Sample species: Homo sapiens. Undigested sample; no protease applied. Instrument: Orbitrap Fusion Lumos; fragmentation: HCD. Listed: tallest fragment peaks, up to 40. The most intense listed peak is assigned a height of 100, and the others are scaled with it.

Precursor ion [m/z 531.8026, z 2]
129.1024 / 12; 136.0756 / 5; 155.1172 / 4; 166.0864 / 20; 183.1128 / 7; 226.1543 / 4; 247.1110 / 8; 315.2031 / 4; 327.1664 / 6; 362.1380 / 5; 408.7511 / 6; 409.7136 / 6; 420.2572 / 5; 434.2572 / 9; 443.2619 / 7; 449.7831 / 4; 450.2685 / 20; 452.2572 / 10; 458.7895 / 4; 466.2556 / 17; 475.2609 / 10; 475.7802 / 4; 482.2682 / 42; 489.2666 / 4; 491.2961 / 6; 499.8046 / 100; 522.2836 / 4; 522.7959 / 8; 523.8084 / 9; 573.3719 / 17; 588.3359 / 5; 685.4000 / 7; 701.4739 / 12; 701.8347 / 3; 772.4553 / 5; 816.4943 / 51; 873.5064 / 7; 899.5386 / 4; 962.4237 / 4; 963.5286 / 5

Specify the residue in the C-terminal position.
Leucine or isoleucine, symbol L/I.

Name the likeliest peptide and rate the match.
VM(ox)DKTRALI
Match confidence: 99%

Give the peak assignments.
{"573.3719": "y5", "701.4739": "y6", "816.4943": "y7", "408.7511": "y7++", "963.5286": "y8", "482.2682": "y8++", "247.1110": "b2", "362.1380": "b3", "409.7136": "b7++", "466.2556": "b8++", "450.2685": "y8-CH4SO++", "183.1128": "b2-CH4SO", "499.8046": "precursor-CH4SO++", "522.7959": "precursor-H2O++"}

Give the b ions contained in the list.
b2, b3, b7 and b8.

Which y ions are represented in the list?
y5, y6, y7 and y8.